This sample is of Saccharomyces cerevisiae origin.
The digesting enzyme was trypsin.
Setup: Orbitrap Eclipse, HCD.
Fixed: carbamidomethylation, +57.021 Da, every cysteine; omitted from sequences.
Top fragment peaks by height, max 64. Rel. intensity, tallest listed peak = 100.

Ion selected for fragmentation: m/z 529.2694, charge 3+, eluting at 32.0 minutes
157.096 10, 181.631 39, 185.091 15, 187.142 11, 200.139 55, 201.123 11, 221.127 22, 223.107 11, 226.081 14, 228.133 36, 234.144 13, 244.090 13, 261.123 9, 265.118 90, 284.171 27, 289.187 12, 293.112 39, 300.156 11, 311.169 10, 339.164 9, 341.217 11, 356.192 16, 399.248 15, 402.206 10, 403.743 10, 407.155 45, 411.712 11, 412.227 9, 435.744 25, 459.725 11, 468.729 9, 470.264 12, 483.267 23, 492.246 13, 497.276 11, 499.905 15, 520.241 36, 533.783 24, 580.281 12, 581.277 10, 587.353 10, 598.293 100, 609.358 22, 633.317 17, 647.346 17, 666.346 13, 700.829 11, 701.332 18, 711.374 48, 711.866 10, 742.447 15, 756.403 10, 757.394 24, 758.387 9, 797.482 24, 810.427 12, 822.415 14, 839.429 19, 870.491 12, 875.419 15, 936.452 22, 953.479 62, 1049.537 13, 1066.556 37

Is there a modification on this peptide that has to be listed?
No, none.

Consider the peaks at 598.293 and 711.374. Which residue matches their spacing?
The separation is 113.081, consistent with leucine or isoleucine (L/I) at residue mass 113.084.

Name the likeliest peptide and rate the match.
1. YENIINQIDAQHK	near certain

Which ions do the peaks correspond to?
200.14 int NI-CO, 226.08 int EN-H2O, 228.13 int NI, 244.09 int EN, 265.12 a2+, 284.17 y2+, 293.11 b2+, 300.16 int IDA, 341.22 int NII, 356.19 y6++, 407.16 b3+, 411.71 y7-NH3++, 412.23 y3+, 468.73 y8-NH3++, 483.27 y4+, 492.25 a4+, 520.24 b4+, 533.78 y9++, 580.28 y5-H2O+, 598.29 y5+, 633.32 b5+, 647.35 y11++, 711.37 y6+, 711.87 y12++, 822.42 y7-NH3+, 839.43 y7+, 875.42 b7+, 936.45 y8-NH3+, 953.48 y8+, 1049.54 y9-NH3+, 1066.56 y9+

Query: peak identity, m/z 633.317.
The annotation at m/z 633.317 is b5+, which stands for the first 5 residues (YENII), charge 1+.

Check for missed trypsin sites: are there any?
Zero.

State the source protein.
Protein SSO2 (SSO2, P39926), residues 54 to 66.

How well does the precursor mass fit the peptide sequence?
The m/z should be 529.2705 in theory, so the error is -2.0 ppm.